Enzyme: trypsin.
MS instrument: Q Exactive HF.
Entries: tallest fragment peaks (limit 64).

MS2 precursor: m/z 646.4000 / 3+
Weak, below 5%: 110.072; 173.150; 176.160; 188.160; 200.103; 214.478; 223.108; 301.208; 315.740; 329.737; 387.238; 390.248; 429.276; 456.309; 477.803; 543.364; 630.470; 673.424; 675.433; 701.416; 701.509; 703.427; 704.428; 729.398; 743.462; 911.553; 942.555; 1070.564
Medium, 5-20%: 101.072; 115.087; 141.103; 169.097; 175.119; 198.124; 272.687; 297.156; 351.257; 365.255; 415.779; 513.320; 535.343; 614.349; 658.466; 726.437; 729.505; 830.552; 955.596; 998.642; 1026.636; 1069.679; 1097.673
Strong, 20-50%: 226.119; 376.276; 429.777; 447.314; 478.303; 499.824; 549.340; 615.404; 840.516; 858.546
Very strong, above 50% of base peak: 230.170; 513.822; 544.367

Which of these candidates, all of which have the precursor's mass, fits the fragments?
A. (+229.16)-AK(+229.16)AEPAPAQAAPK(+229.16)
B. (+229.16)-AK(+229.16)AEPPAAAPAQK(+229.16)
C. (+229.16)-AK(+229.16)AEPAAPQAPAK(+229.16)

C, which is (+229.16)-AK(+229.16)AEPAAPQAPAK(+229.16). b and y ions matched to peaks: 17 for A, 11 for B and 21 for C.

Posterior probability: 99%
Matched peaks:
- immonium Q, 101.072
- internal PA-CO, 141.103
- internal PA, 169.097
- internal PQ-CO, 198.124
- internal QA, 200.103
- internal PQ, 226.119
- intact tag, 230.170
- y3++, 272.687
- internal APQ, 297.156
- b1, 301.208
- b2++, 329.737
- b3++, 365.255
- y1, 376.276
- b4++, 429.777
- y2, 447.314
- b5++, 478.303
- b6++, 513.822
- y3, 544.367
- b7++, 549.340
- y4, 615.404
- a2, 630.470
- b2, 658.466
- a3, 701.509
- y5-NH3, 726.437
- b3, 729.505
- y5, 743.462
- a4, 830.552
- y6, 840.516
- b4, 858.546
- y7, 911.553
- b5, 955.596
- a6, 998.642
- b6, 1026.636
- a7, 1069.679
- b7, 1097.673